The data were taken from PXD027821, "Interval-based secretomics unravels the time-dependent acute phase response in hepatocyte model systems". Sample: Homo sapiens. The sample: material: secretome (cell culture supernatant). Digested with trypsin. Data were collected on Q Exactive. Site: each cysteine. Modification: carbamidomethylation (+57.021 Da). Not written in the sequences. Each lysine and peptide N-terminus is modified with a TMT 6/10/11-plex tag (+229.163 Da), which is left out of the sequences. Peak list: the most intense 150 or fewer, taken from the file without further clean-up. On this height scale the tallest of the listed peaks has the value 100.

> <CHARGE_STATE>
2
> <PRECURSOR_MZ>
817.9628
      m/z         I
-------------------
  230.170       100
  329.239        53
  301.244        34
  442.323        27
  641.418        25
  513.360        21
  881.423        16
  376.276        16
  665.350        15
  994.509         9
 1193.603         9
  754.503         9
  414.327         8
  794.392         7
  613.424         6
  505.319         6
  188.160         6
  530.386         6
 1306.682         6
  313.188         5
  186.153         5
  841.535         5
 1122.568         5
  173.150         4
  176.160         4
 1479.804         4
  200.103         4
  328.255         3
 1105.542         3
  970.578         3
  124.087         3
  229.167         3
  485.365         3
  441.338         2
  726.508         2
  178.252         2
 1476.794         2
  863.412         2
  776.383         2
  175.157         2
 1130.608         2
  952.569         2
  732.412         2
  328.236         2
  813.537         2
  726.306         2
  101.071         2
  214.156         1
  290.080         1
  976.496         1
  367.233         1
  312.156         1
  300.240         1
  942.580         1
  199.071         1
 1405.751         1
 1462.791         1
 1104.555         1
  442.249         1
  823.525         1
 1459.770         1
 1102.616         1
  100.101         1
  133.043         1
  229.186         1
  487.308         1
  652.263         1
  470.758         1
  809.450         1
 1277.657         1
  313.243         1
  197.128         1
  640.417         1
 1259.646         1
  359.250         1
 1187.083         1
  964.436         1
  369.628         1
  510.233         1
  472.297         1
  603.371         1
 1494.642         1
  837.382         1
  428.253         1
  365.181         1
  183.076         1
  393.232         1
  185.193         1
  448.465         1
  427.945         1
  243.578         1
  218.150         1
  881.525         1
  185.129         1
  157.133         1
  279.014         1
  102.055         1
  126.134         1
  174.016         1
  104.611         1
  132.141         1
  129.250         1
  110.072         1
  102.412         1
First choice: VIAQLSECEK
ID confidence: confident
Calculated monoisotopic mass: 1633.9115 Da; Precursor mass error: -0.3 ppm; Share of listed intensity explained: 83%; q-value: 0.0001; From protein: DNA repair protein RAD50 (RAD50, Q92878); Organism: Homo sapiens
Fragment assignments: Imm-Q 101.071; Imm-E 102.055; reporter ion 126.134; Imm-C(cam) 133.043; int(IA-CO) 157.133; int(IA) 185.129; int(AQ) 200.103; intact tag 230.170; int(EC) 290.080; a1 301.244; int(IAQ) 313.188; b1 329.239; y1-NH3 359.250; y1 376.276; a2 414.327; b2 442.323; a3 485.365; y2-H2O 487.308; y2 505.319; b3 513.360; a4 613.424; b4 641.418; y3 665.350; a5 726.508; b5 754.503; y4-H2O 776.383; y4 794.392; prec-NH3(2+) 809.450; a6 813.537; b6-H2O 823.525; b6 841.535; y5-H2O 863.412; y5 881.423; a7 942.580; b7-H2O 952.569; b7 970.578; y6-H2O 976.496; y6 994.509; a8 1102.616; y7-H2O 1104.555; y7-NH3 1105.542; y7 1122.568; b8 1130.608; y8 1193.603; b9 1259.646; y9 1306.682